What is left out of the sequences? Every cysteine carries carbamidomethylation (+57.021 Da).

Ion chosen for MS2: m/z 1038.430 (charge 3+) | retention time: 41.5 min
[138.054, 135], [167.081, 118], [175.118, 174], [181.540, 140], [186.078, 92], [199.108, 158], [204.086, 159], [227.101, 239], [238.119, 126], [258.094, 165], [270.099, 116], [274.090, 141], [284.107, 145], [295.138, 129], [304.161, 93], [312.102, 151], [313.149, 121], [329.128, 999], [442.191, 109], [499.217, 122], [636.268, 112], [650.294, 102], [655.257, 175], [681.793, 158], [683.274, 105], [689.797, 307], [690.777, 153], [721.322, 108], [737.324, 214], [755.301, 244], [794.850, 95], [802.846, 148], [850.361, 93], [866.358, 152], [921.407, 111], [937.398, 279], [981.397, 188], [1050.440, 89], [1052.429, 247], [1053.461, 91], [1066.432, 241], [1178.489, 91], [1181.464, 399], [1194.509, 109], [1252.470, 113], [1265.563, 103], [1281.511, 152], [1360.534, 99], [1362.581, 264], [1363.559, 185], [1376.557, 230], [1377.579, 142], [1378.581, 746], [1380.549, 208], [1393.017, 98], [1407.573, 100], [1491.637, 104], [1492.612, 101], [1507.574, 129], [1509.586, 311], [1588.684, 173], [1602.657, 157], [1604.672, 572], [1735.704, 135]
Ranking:
1. CPAPGDTQHSEEAEPEPSQEAESGSW(ox)ER, favoured
Neutral mass: 3112.268 Da
Peak labels: y1 at 175.12, internal EP-CO at 199.11, internal EP at 227.10, b2 at 258.09, internal PSQ-H2O at 295.14, y2 at 304.16, internal PSQ at 313.15, b3 at 329.13, internal EPSQ at 442.19, internal PGDTQ at 499.22, y5 at 650.29, b12(2+) at 655.26, y12(2+) at 689.80, b13(2+) at 690.78, y6 at 737.32, b14(2+) at 755.30, y14(2+) at 802.85, y7 at 866.36, y8 at 937.40, y9 at 1066.43, y10 at 1194.51, b24-NH3(2+) at 1252.47, y11 at 1281.51, y12 at 1378.58, b13 at 1380.55, b14 at 1509.59, y14 at 1604.67, b16 at 1735.70

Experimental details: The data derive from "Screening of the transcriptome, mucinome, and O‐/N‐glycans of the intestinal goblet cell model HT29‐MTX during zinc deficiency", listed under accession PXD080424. The sample analysed here came from Homo sapiens. Proteolysis: trypsin. These are HCD spectra acquired on Orbitrap Eclipse.